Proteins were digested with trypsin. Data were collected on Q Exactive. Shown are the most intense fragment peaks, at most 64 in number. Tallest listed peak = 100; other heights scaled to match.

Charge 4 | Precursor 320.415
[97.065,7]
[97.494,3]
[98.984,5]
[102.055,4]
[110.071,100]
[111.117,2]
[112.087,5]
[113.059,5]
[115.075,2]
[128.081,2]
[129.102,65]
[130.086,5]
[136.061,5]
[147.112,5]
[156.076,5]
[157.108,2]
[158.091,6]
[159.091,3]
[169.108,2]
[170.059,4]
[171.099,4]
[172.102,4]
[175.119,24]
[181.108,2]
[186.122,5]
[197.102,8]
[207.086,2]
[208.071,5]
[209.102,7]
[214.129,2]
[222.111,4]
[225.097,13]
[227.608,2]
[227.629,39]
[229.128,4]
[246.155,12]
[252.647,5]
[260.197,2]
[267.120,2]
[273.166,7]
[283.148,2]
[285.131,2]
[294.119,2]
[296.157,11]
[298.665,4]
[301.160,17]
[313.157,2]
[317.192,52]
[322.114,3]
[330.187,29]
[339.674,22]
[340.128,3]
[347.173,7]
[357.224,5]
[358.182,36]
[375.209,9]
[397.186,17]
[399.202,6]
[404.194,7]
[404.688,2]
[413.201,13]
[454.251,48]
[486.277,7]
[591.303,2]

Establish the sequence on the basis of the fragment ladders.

For precursor m/z 320.415 and charge 4+: neutral mass 1277.631 Da.

Starting from water plus a proton (19.018), the y series reads from the C-terminus:
y1 175.119: +156.101 = R
y2 246.155: +71.036 = A
y3 317.192: +71.037 = A
y4 454.251: +137.059 = H
y5 591.303: +137.052 = H
Whole peptide (MH+) minus the last y ion: 687.34 = unidentified residues

The b series is read from the N-terminus and starts from a proton (1.007):
b2 214.129: +213.122 = a mass that would fit G + R, or N + V
b3 301.160: +87.031 = S
b4 358.182: +57.022 = G
b5 486.277: +128.095 = K

Between the cleavages of b 486.277 and y 591.303, by the precursor mass: 202.07 = a mass that would fit A + M, or C + V, or D + S

Putting the steps together: [213.122 Da]SGK[202.07 Da]HHAAR. This is not a full sequence.

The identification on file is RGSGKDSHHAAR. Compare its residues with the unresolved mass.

The gap of 213.122 is RG, calculated 213.123.
The gap of 202.07 is DS, calculated 202.059.
Its calculated mass is 1277.634 Da, and the precursor gives 1277.631.

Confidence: 99%
Annotation: imm H at 110.07; y3+ at 317.19; y4+ at 454.25; y4++ at 227.63; b4+ at 358.18; a4+ at 330.19; y1+ at 175.12; y6++ at 339.67; b3+ at 301.16; y7++ at 397.19; SH internal at 225.10; b8++ at 413.20; y2+ at 246.16; y5++ at 296.16; b2-NH3+ at 197.10; a3+ at 273.17; b5+ at 486.28; b8-H2O++ at 404.19; HA internal at 209.10; y1-NH3+ at 158.09; imm R-NH3 at 112.09; GK internal at 186.12; y2-NH3+ at 229.13; b2+ at 214.13; b3-H2O+ at 283.15; y1-H2O+ at 157.11; SH-H2O internal at 207.09; HA-CO internal at 181.11; b8-NH3++ at 404.69; y5+ at 591.30